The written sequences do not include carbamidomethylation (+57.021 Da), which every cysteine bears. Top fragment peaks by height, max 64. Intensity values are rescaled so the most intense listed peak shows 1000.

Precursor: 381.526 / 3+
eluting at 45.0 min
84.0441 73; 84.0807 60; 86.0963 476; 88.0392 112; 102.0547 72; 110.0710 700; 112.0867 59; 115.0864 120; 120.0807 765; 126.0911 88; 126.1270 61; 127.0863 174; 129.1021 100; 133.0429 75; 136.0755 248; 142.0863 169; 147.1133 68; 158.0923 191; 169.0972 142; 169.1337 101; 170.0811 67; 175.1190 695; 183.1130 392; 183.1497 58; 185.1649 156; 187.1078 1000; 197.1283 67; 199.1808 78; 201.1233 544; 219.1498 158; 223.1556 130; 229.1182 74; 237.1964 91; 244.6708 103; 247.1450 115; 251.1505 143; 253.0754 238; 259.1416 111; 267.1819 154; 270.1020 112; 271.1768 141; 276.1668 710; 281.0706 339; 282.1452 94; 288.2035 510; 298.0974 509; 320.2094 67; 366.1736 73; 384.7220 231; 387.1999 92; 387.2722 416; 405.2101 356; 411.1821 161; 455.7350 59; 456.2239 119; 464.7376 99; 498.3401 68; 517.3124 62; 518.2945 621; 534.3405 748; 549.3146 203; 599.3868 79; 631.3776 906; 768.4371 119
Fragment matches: immonium E-18 (84.04) | immonium L/I (86.10) | a1 (88.04) | immonium E (102.05) | immonium H (110.07) | immonium R-17 (112.09) | immonium C(cam) (133.04) | y1-17 (158.09) | y1 (175.12) | a2 (187.11) | internal HL-28 (223.16) | internal HL (251.15) | y2-17 (259.14) | internal CH-28 (270.10) | y2 (276.17) | internal CH (298.10) | y6^2 (384.72) | y3-18 (387.20) | y3 (405.21) | internal CHL (411.18) | y7-18^2 (455.74) | y7-17^2 (456.22) | y7^2 (464.74) | y4 (518.29) | y5 (631.38) | y6 (768.44)
Ranked matches: {"DVCHLLETR": "99%"}
Elemental formula: C47H79N15O16S
Calculated monoisotopic mass: 1141.5550 Da
Intensity explained: 52%
Bonds covered: 7 of 8
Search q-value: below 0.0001
From protein: Transmembrane protein (TGME49_289380, S8F388)
Protein positions: 803-811
Measured neutral mass: 1141.556 Da
Residues whose order the peaks leave open: D1-V2

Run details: Species sampled: Toxoplasma gondii ME49. The study asks how formin 1 (FRM1) in Toxoplasma gondii is positioned at the parasite apex and regulated during the switch from intracellular replication to motility. Proteins bound to beads, likely co-purifying with FRM1, were identified by mass spectrometry; this revealed a complex with a protein methyltransferase. Experimental condition: strain: ME49; extract: in-gel tryptic digest. The digestion used trypsin. MS instrument: Orbitrap Eclipse.